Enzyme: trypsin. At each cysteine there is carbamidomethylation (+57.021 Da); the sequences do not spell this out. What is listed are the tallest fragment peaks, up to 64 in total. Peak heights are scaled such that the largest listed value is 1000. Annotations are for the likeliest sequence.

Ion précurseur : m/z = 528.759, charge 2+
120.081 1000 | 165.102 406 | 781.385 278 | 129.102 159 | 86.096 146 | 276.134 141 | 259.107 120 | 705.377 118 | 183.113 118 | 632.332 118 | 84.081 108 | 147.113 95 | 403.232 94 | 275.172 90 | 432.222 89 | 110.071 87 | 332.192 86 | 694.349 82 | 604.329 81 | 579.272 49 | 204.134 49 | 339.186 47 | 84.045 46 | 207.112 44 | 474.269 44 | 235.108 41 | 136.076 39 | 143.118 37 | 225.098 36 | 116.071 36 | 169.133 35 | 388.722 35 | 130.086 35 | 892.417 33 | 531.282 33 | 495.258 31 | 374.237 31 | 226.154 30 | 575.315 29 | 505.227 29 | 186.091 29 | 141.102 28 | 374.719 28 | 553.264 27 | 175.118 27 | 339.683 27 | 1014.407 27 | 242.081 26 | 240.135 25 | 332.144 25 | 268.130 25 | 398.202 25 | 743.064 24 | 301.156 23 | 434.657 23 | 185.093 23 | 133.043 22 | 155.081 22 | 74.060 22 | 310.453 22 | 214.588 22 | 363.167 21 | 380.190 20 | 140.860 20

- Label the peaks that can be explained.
  84.045 -> imm. Q-NH3; 84.081 -> imm. K-NH3; 120.081 -> imm. F; 129.102 -> y1-H2O; 130.086 -> y1-NH3; 136.076 -> imm. Y; 147.113 -> y1; 207.112 -> int(YA-CO); 235.108 -> int(YA); 259.107 -> b2-NH3; 276.134 -> b2; 332.192 -> y3; 363.167 -> b3; 403.232 -> y4; 474.269 -> y5; 694.349 -> y7; 781.385 -> y8; 892.417 -> y9-NH3

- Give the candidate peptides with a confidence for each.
  * FQSGYAANAK (almost certain)

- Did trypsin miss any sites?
  Zero.